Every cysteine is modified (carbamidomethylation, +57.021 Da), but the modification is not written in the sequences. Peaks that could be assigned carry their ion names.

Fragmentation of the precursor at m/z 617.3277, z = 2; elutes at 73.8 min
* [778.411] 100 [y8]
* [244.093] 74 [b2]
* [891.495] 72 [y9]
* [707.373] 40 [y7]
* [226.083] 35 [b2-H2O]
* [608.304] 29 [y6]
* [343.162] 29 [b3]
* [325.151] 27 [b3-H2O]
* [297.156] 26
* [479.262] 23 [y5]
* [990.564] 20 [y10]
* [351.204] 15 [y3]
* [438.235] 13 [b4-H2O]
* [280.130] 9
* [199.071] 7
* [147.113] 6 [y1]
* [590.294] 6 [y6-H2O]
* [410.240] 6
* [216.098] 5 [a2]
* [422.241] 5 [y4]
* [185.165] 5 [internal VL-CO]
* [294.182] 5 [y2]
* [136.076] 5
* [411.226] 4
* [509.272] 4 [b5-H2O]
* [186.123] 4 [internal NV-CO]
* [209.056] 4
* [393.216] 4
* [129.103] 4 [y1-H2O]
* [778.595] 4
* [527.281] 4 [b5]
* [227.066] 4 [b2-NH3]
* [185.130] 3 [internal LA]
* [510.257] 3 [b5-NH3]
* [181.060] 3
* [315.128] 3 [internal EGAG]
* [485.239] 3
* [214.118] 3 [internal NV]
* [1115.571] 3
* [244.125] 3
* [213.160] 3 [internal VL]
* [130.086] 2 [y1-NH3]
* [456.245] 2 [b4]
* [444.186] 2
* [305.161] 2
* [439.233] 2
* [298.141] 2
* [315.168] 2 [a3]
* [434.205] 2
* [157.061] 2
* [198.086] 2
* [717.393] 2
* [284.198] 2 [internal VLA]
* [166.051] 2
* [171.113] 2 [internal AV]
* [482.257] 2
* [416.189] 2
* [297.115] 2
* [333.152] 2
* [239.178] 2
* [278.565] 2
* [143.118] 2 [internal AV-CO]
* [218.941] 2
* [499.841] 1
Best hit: ENVLAVEGAGFK - 99%
PTMs: none | Elemental formula: C55H88N14O18 | Calculated monoisotopic mass: 1232.6401 Da | Mass error: +0.6 ppm | Matched intensity: 83% | Backbone bonds with an ion: 10 of 11 | Protein's organism: Hypsibius exemplaris | Observed mass: 1232.641 Da | Residues whose order the peaks leave open: E1-N2

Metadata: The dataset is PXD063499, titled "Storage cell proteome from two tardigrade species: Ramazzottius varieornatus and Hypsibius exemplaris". Species in the dataset: Ramazzottius varieornatus and Hypsibius exemplaris. The proteins were cleaved with trypsin. Spectra were recorded on Orbitrap Exploris 480 using HCD fragmentation.